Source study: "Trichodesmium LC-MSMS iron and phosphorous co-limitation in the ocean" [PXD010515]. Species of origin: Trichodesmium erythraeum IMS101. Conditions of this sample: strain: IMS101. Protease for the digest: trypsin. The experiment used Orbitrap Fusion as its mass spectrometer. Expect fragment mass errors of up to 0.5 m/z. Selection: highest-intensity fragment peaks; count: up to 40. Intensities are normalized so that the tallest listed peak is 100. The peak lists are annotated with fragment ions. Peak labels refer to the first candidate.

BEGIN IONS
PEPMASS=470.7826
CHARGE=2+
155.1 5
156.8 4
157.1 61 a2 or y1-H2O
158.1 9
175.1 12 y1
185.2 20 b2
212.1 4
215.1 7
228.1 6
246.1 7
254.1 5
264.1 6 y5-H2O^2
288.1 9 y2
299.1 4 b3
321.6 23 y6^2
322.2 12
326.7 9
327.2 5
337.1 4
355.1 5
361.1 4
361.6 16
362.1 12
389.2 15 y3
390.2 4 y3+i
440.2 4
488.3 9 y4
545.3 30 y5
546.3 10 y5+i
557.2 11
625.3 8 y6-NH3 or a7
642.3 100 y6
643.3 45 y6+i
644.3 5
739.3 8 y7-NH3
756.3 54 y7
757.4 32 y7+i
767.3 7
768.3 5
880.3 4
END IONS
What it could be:
1. AINPGVTLR | 99%
Cleavages seen: 7 of 8
From protein: Phosphate-binding protein (Tery_3537, Q10YQ0)
Species: Trichodesmium erythraeum